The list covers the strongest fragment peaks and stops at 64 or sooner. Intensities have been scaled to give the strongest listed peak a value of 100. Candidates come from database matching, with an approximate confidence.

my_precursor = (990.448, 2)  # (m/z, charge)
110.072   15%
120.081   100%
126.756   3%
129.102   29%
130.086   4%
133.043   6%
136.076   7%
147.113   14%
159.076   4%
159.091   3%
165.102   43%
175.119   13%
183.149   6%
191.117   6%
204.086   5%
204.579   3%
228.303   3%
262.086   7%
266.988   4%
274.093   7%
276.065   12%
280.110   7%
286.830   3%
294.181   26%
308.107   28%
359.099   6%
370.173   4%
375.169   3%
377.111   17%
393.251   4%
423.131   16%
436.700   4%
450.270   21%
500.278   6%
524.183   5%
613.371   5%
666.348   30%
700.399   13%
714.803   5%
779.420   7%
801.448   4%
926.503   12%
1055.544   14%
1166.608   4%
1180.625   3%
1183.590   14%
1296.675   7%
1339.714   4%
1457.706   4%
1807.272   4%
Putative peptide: FC[Carbamidomethyl]DTC[Carbamidomethyl]LQEFLSEGVFK
Match probability: 99%
Next best: nothing close
Formula: C88H130N20O28S2
Calculated monoisotopic mass: 1978.8805 Da
Explained intensity: 67%
Cleavages seen: 13 of 15
Taxon: Homo sapiens
Neutral mass: 1978.881 Da
Order not shown by the fragments: F1-C2, S11-E12
Fragment annotation: Imm-F at 120.081, y1-18 at 129.102, y1-17 at 130.086, Imm-C(cam) at 133.043, y1 at 147.113, internal TC[Carbamidomethyl] at 262.086, internal C[Carbamidomethyl]D at 276.065, a2 at 280.110, y2 at 294.181, b2 at 308.107, internal TC[Carbamidomethyl]L at 375.169, internal C[Carbamidomethyl]DT at 377.111, y3 at 393.251, b3 at 423.131, y4 at 450.270, b4 at 524.183, y6 at 666.348, y7 at 779.420, y8 at 926.503, y9 at 1055.544, y10 at 1183.590, y11 at 1296.675

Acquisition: In terms of species, the sample is from Homo sapiens. The digesting enzyme was trypsin. Spectra were acquired by HCD fragmentation.